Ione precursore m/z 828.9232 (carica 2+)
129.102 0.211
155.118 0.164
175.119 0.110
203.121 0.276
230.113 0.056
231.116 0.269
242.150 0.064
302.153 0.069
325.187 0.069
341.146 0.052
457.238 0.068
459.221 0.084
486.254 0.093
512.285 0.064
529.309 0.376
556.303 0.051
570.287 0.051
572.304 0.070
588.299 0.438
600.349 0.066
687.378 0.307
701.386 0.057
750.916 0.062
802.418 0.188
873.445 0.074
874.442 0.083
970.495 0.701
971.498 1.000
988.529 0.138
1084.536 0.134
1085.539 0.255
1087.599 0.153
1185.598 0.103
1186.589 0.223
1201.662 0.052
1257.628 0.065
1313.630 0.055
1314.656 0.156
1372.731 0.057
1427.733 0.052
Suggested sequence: VMLGATNPADSAPGTVR
Confidence: firm
Modified residues: none; Elemental formula: C69H117N21O24S; Precursor error: +1.1 ppm; Intensity explained: 42%; Bond coverage: 10 of 16; Order not fixed by the main ion series: V1-M2, G4-A5, A9-D10, P13-V16
Explained peaks: [(970.495, "y10"), (529.309, "y5"), (687.378, "y7"), (203.121, "a2"), (231.116, "b2"), (1084.536, "y11"), (175.119, "y1"), (1185.598, "y12"), (874.442, "y9+i"), (873.445, "y9"), (302.153, "internal MLG"), (600.349, "y6"), (512.285, "y5-NH3"), (242.150, "internal LGA"), (230.113, "internal GAT"), (1313.630, "y14")]

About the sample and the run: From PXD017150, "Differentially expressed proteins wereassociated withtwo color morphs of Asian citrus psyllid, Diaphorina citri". Sample from Diaphorina citri. Protease used: trypsin. The instrument used was Q Exactive.